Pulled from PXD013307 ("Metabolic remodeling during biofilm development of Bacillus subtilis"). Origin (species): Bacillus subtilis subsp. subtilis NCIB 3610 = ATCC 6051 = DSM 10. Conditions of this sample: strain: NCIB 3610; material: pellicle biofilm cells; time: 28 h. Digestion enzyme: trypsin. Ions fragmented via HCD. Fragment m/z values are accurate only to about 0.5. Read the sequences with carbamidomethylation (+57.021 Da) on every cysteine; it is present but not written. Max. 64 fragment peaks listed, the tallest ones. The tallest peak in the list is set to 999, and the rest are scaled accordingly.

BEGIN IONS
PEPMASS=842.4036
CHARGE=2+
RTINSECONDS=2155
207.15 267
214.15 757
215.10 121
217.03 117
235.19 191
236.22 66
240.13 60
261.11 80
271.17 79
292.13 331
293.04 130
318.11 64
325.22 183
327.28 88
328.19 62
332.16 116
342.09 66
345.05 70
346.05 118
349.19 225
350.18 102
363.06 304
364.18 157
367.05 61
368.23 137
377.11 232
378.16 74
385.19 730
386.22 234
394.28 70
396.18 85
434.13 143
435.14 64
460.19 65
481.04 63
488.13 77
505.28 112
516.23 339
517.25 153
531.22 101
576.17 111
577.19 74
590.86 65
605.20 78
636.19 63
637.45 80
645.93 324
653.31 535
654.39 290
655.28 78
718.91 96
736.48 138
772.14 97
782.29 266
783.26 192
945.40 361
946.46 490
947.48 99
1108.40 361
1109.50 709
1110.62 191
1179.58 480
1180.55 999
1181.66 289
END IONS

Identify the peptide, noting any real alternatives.
AAAYQAYYEHMPLR
Conf.: 99%
Other contenders: nothing close

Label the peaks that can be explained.
385.19 y(3) | 516.23 y(4) | 653.31 y(5) | 782.29 y(6) | 945.40 y(7) | 1108.40 y(8) | 1179.58 y(9) | 214.15 b(3) | 377.11 b(4) | 505.28 b(5) | 576.17 b(6) | 271.17 y(2)-NH3 | 368.23 y(3)-NH3 | 636.19 y(5)-NH3 | 488.13 b(5)-NH3 | 349.19 a(4) | 378.16 b(4) M+1 | 386.22 y(3) M+1 | 517.25 y(4) M+1

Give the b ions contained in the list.
b3, b4, b5 and b6.